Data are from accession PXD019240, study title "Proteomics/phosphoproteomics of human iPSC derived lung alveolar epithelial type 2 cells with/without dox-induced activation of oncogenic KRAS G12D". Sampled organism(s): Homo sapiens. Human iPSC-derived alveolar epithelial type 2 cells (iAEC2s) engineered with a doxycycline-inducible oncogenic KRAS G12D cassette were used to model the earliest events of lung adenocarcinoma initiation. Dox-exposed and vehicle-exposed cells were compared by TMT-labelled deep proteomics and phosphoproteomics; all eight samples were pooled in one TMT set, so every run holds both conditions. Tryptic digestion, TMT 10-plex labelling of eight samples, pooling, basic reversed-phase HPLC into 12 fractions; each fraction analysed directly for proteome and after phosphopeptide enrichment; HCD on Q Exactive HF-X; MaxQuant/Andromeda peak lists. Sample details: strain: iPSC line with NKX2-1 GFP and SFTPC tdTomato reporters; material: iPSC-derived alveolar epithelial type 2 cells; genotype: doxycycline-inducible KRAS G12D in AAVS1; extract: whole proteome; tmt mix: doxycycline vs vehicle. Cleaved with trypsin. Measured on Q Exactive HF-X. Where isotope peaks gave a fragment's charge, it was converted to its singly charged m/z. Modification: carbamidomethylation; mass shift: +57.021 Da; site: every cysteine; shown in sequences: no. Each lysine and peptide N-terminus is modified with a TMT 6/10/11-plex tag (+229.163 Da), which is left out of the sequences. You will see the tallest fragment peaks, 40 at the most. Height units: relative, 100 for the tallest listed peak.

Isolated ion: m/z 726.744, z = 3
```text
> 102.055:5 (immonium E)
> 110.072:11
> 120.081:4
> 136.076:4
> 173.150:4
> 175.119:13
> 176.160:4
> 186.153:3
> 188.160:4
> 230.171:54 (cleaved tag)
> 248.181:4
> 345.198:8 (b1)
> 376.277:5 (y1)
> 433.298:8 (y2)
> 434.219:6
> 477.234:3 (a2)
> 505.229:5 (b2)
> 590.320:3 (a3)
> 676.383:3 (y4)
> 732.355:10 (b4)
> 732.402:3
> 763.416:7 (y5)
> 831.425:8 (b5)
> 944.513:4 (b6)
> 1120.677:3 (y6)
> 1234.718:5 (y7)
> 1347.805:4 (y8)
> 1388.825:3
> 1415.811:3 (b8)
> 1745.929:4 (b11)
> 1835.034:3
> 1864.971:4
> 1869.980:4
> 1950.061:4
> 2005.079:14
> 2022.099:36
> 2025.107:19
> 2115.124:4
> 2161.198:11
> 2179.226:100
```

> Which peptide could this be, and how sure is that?
DCLNVLNKSNEGK
Est. probability: 99%

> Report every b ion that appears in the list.
b1, b2, b4, b5, b6, b8 and b11.

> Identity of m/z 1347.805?
At m/z 1347.805: y8, corresponding to the last 8 residues (LNKSNEGK), charge 1+.

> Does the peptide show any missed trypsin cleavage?
After K8; 1 in total.